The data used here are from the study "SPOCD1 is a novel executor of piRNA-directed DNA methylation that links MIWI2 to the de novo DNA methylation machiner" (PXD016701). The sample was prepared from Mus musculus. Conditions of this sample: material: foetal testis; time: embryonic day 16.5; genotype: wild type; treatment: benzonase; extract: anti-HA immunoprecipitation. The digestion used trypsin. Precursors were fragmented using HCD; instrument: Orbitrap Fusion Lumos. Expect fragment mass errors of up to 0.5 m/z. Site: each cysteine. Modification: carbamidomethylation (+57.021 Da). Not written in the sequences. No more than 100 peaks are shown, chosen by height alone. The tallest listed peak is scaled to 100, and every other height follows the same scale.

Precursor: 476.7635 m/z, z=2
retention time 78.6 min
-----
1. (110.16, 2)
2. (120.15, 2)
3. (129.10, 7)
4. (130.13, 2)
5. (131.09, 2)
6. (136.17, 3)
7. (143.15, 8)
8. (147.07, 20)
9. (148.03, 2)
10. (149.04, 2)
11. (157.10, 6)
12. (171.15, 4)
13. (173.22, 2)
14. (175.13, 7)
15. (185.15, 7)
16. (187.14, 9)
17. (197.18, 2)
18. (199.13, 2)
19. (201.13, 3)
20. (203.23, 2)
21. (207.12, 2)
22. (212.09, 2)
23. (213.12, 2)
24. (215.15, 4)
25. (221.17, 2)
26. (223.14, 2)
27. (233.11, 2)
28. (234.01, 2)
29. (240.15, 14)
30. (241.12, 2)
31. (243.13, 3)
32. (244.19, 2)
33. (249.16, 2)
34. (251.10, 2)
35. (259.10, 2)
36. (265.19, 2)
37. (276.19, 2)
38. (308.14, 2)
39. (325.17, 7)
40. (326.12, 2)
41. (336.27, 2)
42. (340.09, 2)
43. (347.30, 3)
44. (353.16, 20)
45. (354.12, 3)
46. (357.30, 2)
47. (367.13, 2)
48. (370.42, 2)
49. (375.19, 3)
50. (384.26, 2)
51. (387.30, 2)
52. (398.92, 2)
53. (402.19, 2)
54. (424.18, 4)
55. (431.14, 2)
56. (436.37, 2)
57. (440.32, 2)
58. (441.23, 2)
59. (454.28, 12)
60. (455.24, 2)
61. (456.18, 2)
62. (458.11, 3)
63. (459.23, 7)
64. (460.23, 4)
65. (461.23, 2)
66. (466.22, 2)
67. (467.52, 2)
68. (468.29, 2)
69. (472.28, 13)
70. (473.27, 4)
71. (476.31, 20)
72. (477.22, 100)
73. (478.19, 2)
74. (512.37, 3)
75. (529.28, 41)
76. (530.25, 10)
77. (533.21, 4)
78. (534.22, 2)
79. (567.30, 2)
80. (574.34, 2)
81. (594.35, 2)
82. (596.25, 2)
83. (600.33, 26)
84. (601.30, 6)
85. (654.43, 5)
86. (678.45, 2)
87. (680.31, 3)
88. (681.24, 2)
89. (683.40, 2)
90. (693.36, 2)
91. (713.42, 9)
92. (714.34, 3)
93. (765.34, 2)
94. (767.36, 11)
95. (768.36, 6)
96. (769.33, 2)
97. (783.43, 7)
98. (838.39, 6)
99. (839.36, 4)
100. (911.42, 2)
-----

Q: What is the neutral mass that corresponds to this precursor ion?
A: 951.512 Da, from (m/z − 1.00728) × 2.

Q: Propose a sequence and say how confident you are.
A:
1. [Gln->pyro-Glu]-QQLAGPSLR, probability 99%

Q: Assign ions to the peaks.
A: 157.10 y1-18 | 175.13 y1 | 212.09 a2 | 223.14 b2-17 | 240.15 b2 | 325.17 a3 | 353.16 b3 | 354.12 b3 isotope | 375.19 y3 | 424.18 b4 | 472.28 y4 | 473.27 y4 isotope | 529.28 y5 | 530.25 y5 isotope | 600.33 y6 | 601.30 y6 isotope | 713.42 y7 | 714.34 y7 isotope

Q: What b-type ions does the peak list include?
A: b2, b3 and b4.